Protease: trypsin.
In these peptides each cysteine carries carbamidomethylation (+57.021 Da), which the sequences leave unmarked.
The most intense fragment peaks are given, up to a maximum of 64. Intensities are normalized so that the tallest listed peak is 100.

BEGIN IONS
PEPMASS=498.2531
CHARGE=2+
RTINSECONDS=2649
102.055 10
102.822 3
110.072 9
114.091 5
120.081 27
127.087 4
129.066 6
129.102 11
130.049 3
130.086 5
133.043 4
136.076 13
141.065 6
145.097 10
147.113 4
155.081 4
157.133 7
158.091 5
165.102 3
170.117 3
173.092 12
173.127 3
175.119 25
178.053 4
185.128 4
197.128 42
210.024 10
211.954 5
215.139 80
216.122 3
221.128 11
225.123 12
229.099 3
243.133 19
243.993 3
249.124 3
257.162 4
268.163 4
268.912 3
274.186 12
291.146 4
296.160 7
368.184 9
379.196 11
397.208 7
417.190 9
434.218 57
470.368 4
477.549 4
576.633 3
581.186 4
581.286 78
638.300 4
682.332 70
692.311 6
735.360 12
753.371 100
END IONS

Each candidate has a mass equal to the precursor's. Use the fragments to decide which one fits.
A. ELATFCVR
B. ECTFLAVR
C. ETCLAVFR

The answer is ELATFCVR, option A. Per candidate, the matched b and y ions number 8 for A, 2 for B and 1 for C.

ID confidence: high, 99%
Peaks accounted for: 102.055 -> a1+, 120.081 -> Imm-F, 133.043 -> Imm-C(cam), 145.097 -> int. AT-CO, 155.081 -> int. AT-H2O, 157.133 -> int. LA-CO, 158.091 -> y1-NH3+, 173.092 -> int. AT, 175.119 -> y1+, 185.128 -> int. LA, 215.139 -> a2+, 221.128 -> int. TF-CO, 225.123 -> b2-H2O+, 243.133 -> b2+, 249.124 -> int. TF, 257.162 -> y2-NH3+, 274.186 -> y2+, 291.146 -> y4++, 296.160 -> b3-H2O+, 368.184 -> y6-H2O++, 397.208 -> b4-H2O+, 417.190 -> y3-NH3+, 434.218 -> y3+, 581.286 -> y4+, 682.332 -> y5+, 735.360 -> y6-H2O+, 753.371 -> y6+